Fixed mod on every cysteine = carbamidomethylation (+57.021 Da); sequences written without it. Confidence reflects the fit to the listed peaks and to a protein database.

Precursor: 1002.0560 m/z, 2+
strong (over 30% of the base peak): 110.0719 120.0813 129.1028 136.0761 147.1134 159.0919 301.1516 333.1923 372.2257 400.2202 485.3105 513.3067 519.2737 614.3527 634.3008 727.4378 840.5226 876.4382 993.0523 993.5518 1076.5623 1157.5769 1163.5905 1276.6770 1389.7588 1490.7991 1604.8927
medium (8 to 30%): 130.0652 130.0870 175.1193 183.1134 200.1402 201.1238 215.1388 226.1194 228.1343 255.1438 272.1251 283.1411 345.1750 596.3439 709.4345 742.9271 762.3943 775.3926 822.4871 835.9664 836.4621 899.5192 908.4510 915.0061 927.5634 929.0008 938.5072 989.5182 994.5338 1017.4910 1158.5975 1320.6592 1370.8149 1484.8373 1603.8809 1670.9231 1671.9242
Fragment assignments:
y(1)	147.1134
y(2)	333.1923
y(3)	519.2737
y(4)	634.3008
y(5)	762.3943
y(6)	876.4382
y(7)	989.5182
y(8)	1076.5623
y(9)	1163.5905
y(10)	1276.6770
y(11)	1389.7588
y(12)	1490.7991
y(13)	1603.8809
b(3)	301.1516
b(4)	400.2202
b(5)	513.3067
b(6)	614.3527
b(7)	727.4378
b(8)	840.5226
b(9)	927.5634
b(14)	1484.8373
b(14)^2+	742.9271
b(15)	1670.9231
b(15)^2+	835.9664
b(16)^2+	929.0008
y(1)-H2O	129.1028
y(1)-NH3	130.0870
b(3)-H2O	283.1411
b(6)-H2O	596.3439
b(7)-H2O	709.4345
a(4)	372.2257
a(5)	485.3105
p-H2O^2+	993.0523
p-NH3^2+	993.5518
internal-LS-H2O	183.1134
internal-IN-CO	200.1402
internal-LS	201.1238
internal-LT	215.1388
internal-IN	228.1343
internal-GDV	272.1251
W immonium	159.0919
b(15)^2+ M+1	836.4621
y(13) M+1	1604.8927
b(15) M+1	1671.9242
ID: KGDVLTLLSSINKDWWK, probability 0.99
Modified residues: none | Chemical formula: C93H147N23O26 | Calculated mass: 2002.0888 Da | Precursor mass error: +4.3 ppm | Explained intensity: 76% | Backbone bonds with an ion: 14 of 16 | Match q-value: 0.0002 | Measured neutral mass: 2002.097 Da

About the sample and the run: Protease for the digest: trypsin. MS/MS acquired on Q Exactive Plus.